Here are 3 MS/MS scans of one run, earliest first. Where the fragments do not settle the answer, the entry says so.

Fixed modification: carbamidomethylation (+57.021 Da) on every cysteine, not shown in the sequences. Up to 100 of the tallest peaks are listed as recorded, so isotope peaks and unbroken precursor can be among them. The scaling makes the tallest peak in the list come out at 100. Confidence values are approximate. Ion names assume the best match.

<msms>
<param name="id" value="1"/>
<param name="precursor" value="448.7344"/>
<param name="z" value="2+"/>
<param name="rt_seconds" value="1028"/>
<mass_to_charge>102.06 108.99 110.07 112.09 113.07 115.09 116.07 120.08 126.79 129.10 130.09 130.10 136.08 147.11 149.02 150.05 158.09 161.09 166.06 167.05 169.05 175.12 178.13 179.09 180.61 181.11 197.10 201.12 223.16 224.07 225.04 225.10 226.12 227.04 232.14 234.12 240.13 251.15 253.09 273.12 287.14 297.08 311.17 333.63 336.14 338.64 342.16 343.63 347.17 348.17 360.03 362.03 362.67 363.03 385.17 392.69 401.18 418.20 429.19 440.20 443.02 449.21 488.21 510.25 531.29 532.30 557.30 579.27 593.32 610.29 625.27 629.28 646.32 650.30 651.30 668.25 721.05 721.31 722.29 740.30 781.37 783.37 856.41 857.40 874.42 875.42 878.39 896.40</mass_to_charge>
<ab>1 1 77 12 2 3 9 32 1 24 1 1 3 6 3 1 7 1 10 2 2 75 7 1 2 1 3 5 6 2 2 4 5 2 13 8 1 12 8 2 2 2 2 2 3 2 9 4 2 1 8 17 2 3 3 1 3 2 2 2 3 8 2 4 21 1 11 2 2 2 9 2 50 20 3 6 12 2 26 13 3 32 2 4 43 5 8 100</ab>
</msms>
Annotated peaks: {"102.06": "immonium E", "110.07": "immonium H", "112.09": "immonium R-NH3", "158.09": "y1-NH3+", "175.12": "y1+", "223.16": "a2+", "240.13": "b4++", "251.15": "b2+", "287.14": "y2-NH3+", "401.18": "y3-NH3+", "418.20": "y3+", "531.29": "y4+", "532.30": "y4+ isotope", "646.32": "y5+", "783.37": "y6+"}
Sequence: LHDINER
Certainty: good, 85%
Precursor mass error: +3.4 ppm
Protein: Uncharacterized protein (HMPREF9195_01779, A0AA87NPK8)

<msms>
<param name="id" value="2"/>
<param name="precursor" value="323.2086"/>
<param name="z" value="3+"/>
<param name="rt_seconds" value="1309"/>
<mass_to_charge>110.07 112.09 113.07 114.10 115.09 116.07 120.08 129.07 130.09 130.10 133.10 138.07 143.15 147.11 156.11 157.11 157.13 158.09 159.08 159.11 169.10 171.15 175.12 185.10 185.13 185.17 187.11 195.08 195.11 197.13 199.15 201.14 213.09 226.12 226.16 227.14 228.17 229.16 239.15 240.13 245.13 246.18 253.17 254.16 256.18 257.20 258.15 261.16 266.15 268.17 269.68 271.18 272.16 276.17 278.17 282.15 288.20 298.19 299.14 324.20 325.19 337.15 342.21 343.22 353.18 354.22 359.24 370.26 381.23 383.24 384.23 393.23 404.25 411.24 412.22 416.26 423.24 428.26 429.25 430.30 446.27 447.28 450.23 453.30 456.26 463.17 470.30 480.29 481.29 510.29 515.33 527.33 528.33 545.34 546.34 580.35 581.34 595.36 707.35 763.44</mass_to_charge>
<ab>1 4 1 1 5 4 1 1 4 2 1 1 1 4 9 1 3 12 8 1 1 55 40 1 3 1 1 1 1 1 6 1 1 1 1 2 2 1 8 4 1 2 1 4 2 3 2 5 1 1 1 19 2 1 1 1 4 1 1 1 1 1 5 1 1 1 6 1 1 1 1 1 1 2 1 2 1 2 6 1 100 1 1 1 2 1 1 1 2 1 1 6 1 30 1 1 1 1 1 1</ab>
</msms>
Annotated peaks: none made
Sequence: unassigned

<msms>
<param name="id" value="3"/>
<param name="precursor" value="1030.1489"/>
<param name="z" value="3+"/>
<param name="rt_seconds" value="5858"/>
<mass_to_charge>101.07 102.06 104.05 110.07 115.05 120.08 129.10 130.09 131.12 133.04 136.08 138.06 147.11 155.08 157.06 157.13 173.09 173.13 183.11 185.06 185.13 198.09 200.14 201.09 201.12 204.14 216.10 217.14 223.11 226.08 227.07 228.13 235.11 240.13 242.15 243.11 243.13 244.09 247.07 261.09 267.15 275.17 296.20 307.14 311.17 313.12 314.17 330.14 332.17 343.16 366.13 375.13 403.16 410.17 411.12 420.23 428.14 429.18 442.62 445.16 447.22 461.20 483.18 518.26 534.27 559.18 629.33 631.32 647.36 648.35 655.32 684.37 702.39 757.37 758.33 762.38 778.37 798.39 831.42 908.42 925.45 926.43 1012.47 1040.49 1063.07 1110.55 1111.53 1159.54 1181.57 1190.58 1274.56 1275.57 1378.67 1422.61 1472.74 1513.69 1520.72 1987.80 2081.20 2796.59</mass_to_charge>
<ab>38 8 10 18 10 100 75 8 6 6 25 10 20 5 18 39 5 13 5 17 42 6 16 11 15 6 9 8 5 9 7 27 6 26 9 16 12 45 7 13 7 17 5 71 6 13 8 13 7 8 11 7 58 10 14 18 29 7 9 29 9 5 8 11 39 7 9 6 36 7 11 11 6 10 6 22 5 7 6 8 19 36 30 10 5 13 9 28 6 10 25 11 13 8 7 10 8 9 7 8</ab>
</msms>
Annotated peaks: none made
Sequence: no confident match

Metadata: Experimental condition: organism: Treponema sp. T19; material: cell pellet. Enzyme used for proteolysis: trypsin. Run on Q Exactive.